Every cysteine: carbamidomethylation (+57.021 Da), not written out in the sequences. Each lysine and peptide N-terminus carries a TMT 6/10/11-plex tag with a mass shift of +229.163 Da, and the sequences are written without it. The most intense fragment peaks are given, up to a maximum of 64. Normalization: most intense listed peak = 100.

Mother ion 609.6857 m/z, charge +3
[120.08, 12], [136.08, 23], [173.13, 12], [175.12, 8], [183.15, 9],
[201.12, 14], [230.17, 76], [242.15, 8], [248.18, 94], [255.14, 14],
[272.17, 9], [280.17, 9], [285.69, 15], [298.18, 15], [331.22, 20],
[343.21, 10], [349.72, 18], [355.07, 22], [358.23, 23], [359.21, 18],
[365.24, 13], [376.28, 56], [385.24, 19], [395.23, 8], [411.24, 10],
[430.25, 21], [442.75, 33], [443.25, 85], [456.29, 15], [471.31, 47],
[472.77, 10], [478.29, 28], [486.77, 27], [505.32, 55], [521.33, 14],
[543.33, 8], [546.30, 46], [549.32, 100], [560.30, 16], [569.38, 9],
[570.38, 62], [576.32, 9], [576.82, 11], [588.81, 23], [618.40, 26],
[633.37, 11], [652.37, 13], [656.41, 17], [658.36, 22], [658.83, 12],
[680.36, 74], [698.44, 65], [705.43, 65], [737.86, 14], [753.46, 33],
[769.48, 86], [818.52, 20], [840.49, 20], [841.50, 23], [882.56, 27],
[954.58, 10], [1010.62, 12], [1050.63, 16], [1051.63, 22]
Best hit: TFAMPPLSPSLIAPR (99%)
Calculated monoisotopic mass: 1826.0327 Da | Error: +1.4 ppm | Explained intensity: 31% | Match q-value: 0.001 | Observed mass: 1826.035 Da | Order not shown by the fragments: P6-L7
What each peak is:
m/z 175.12: y1
m/z 272.17: y2
m/z 343.21: y3
m/z 456.29: y4
m/z 569.38: y5
m/z 656.41: y6
m/z 753.46: y7
m/z 840.49: y8
m/z 1050.63: y10
m/z 331.22: b1
m/z 478.29: b2
m/z 549.32: b3
m/z 680.36: b4
m/z 255.14: y2-NH3
m/z 521.33: a3
m/z 652.37: a4
m/z 280.17: internal PLS-H2O
m/z 298.18: internal PLS
m/z 385.24: internal SLIA
m/z 395.23: internal PPLS
m/z 120.08: imm(F)
m/z 230.17: intact tag

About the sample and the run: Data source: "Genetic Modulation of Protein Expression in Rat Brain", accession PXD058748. The sample was sourced from Rattus norvegicus. Digestion protease: trypsin. Mass spectrometer: Orbitrap Fusion. Fragmentation method: HCD.